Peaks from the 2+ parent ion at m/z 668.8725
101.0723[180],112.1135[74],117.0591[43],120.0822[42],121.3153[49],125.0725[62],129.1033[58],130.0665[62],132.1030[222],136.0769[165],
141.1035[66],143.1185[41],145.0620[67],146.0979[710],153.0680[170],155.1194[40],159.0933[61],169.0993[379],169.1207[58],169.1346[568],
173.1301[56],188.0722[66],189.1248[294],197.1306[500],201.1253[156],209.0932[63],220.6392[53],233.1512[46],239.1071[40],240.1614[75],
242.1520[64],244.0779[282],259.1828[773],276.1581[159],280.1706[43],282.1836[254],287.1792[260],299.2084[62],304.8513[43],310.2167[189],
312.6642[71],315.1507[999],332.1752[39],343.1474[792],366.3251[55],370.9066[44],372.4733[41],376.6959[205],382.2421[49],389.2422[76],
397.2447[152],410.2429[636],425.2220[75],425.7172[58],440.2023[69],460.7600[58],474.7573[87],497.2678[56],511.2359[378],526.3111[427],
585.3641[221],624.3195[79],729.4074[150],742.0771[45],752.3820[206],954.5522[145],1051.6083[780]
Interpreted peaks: 132.1030: y1; 189.1248: y2; 276.1581: y3; 389.2422: y4; 585.3641: y6; 244.0779: b2; 343.1474: b3; 440.2023: b4; 511.2359: b5; 624.3195: b6; 752.3820: b7; 315.1507: a3; 282.1836: int(PAI); 310.2167: int(PVL); 397.2447: int(PVLS); 410.2429: int(PAIQ); 101.0723: imm. Q
Best hit: [Delta:H(2)C(2)]-C[Carbamidomethyl]GVPAIQPVLSGL (prob. 0.90)
PTMs: an acetaldehyde adduct on the N-terminus and carbamidomethylation on C1 | Theoretical neutral mass: 1335.7221 Da | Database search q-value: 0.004 | Order not fixed by the main ion series: C1-G2, P8-V9

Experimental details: Source species: Oryctolagus sp. 'Rabbit_OD'. The study characterises a rabbit SUMO-remnant antibody that enriches peptides carrying the NQTGG remnant. It uses de novo sequencing of the antibody after digestion with different proteases, and cross-linking of the antibody with NQTGG-containing peptides, to map the paratope and key residues in the complementarity-determining regions. Antibody denatured in SDC/TCEP, alkylated with chloroacetamide, digested with various proteases (trypsin, chymotrypsin, LysC, GluC, AspN, others); antibody-peptide complexes cross-linked with DSS, DSSO or TBDSPP; nanoLC-MS/MS on Orbitrap instruments, some with FAIMS. Experimental condition: material: purified SUMO-remnant antibody; treatment: cross-linked with NQTGG peptide (DSS). Proteolytic enzyme: chymotrypsin.